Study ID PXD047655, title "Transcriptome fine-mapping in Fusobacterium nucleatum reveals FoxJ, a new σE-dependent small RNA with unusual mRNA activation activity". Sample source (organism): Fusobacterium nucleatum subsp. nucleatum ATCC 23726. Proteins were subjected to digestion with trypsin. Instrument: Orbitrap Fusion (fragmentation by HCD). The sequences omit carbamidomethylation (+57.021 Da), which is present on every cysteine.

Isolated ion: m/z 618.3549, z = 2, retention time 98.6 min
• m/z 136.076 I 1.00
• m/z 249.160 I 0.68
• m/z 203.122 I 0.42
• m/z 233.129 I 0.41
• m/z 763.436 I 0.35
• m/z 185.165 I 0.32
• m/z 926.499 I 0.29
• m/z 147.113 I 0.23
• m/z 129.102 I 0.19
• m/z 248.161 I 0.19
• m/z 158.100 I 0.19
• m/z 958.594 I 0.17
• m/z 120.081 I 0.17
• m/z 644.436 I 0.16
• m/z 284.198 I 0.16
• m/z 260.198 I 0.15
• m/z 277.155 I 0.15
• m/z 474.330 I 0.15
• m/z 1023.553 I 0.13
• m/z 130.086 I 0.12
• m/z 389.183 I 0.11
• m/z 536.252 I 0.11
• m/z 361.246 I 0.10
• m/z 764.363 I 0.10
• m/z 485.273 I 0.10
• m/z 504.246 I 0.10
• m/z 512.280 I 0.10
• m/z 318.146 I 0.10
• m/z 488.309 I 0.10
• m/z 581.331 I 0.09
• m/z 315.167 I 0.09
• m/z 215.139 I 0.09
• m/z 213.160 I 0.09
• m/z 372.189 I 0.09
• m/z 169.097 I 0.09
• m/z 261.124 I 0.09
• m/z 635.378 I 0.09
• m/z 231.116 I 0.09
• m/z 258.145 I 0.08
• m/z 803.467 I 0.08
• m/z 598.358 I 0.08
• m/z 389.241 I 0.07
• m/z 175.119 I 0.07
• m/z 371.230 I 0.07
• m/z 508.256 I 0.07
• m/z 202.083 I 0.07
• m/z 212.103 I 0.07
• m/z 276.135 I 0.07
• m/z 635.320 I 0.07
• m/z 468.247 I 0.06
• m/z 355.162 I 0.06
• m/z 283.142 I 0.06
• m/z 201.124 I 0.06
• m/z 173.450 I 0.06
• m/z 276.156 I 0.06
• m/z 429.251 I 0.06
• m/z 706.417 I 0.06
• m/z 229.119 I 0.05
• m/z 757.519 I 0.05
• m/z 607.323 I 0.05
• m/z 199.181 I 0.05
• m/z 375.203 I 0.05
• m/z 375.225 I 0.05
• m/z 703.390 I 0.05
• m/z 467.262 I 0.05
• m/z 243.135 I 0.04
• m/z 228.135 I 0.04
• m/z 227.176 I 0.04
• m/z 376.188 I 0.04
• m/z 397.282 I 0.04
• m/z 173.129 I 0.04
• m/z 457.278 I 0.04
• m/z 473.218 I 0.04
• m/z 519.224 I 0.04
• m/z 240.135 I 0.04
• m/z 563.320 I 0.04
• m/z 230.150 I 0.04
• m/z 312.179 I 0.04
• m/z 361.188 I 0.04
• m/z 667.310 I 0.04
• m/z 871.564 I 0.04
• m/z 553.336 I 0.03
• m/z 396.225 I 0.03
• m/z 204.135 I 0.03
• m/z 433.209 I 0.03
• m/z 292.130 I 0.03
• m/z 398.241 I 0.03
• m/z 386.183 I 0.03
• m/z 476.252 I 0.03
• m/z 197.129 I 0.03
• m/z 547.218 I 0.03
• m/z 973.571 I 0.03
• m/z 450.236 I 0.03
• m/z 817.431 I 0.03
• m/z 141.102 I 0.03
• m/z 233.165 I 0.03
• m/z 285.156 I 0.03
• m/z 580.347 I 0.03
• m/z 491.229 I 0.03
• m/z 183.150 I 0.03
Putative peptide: VLPYGAFVEIK
Reliability: near certain, 99%
Modified residues: none; Monoisotopic mass: 1234.6962 Da; Mass error: -0.7 ppm; Cleavages seen: 9 of 10; Source protein: 4-hydroxy-3-methylbut-2-enyl diphosphate reductase (ispH, Q8RI52); Position in protein: 572-582; Organism: Fusobacterium nucleatum; Observed mass: 1234.695 Da; Order taken from the database: V1-L2
Peak annotations: {"imm(F)": 120.081, "y1-H2O": 129.102, "y1-NH3": 130.086, "imm(Y)": 136.076, "y1": 147.113, "a2": 185.165, "b2": 213.160, "y2": 260.198, "internal-GAF": 276.135, "internal-YGA": 292.130, "internal-PYG": 318.146, "y3-H2O": 371.230, "internal-GAFV": 375.203, "internal-FVE": 376.188, "internal-PYGA": 389.183, "y3": 389.241, "y4": 488.309, "y9^2": 512.280, "internal-PYGAF": 536.252, "internal-PYGAFV": 635.320, "y5": 635.378, "y6": 706.417, "y7": 763.436, "y8": 926.499, "y9": 1023.553}